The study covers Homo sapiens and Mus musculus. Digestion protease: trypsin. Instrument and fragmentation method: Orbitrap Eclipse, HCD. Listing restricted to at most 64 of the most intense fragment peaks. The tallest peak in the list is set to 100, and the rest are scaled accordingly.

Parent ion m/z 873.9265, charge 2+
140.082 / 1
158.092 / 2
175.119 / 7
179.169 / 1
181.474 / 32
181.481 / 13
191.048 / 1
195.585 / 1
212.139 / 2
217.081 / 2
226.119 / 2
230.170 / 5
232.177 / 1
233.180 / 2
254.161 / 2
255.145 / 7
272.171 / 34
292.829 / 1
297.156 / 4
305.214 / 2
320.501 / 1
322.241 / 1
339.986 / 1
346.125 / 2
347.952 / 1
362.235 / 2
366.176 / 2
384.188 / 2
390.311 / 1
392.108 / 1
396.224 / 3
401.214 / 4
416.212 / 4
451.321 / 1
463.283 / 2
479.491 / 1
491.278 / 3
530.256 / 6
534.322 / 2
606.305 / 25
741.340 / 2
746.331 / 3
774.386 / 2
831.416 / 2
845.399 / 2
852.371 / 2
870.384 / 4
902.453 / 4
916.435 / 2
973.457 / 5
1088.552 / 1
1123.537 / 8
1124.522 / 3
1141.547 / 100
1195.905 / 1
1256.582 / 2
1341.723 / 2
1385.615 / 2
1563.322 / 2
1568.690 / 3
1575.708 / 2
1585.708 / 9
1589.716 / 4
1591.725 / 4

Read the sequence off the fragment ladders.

Precursor: m/z 873.9265; charge: 2+; neutral mass: 1745.838 Da.

Reading the y ions from the C-terminus, with water plus a proton (19.018) as the start:
y1 175.119: +156.101 = R
y2 272.171: +97.052 = P
y3 401.214: +129.043 = E
y4 530.256: +129.042 = E
y6 746.331: +216.075 = tentatively D + T, or E + S, order unknown
y7 845.399: +99.068 = V
y8 916.435: +71.036 = A
y9 973.457: +57.022 = G
y11 1141.547: +168.090 = tentatively A + P, order unknown
y12 1256.582: +115.035 = D
y13 1385.615: +129.033 = E
Difference between MH+ and the last y ion: 361.23 = G with the terminal +304.21

b ladder (N-terminus first), start = proton (1.007):
b1 362.235: +361.228 = G with the terminal +304.21
b2 491.278: +129.043 = E
b3 606.305: +115.027 = D
b 831.416: +225.111 = tentatively P + Q, order unknown
b 902.453: +71.037 = A
b 1088.552: +186.099 = tentatively W, or S + V, order unknown

Across the two ladders, b 1088.552 to the complement of y 746.331: 87.03 = S
Across the two ladders, b 1088.552 to the complement of y 530.256: 129.05 = E

That gives [TMTpro]-GED{168.090}GAVSEEEPR; these steps do not settle the rest.

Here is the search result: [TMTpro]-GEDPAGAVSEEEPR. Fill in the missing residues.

PA accounts for the 168.090 gap (calc. 168.090).
The peptide's calculated mass is 1745.839 Da.

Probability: 0.99
Peak assignments: 175.119 [y(1) +R], 272.171 [y(2) +P], 401.214 [y(3) +E], 530.256 [y(4) +E], 746.331 [y(6) +SE], 845.399 [y(7) +V], 916.435 [y(8) +A], 973.457 [y(9) +G], 1141.547 [y(11) +PA], 1256.582 [y(12) +D], 1385.615 [y(13) +E], 362.235 [b(1) +[TMTpro]-G], 491.278 [b(2) +E], 606.305 [b(3) +D], 831.416 [b(6) +PAG], 902.453 [b(7) +A], 1088.552 [b(9) +VS], 158.092 [y(1)-NH3], 254.161 [y(2)-H2O], 255.145 [y(2)-NH3], 384.188 [y(3)-NH3], 1123.537 [y(11)-H2O], 1124.522 [y(11)-NH3], 463.283 [a(2)], 217.081 [internal SE], 226.119 [internal PAG], 297.156 [internal PAGA], 346.125 [internal SEE], 396.224 [internal PAGAV], 305.214 [whole tag]